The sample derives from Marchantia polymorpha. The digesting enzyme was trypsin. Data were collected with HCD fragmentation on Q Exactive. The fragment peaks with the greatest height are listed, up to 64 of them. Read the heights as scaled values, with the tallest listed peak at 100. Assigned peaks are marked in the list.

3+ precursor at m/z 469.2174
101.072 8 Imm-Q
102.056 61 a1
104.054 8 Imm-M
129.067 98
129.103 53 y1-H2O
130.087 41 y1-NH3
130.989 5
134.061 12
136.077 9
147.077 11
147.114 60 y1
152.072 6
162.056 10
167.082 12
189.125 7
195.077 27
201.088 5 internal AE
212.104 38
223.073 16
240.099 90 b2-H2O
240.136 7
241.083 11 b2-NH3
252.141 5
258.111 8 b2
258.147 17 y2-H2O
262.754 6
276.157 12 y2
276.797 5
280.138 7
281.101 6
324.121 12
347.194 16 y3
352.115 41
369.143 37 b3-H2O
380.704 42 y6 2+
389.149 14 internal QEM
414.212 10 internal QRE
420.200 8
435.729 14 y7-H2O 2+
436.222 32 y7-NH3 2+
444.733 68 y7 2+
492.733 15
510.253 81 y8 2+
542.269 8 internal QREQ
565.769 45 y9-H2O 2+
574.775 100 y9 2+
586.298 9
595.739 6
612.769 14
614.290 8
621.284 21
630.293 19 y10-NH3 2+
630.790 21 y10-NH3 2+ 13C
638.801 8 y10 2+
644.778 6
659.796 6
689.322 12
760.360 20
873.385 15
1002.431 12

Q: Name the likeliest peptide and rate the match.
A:
  EQEMQREQAEK (prob. 0.99)

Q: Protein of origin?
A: J domain-containing protein (AXG93_2189s1230, A0A176WQV3), residues 837 to 847.

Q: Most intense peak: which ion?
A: The annotation at m/z 574.775 is y9 2+, which stands for the last 9 residues (EMQREQAEK), charge 2+.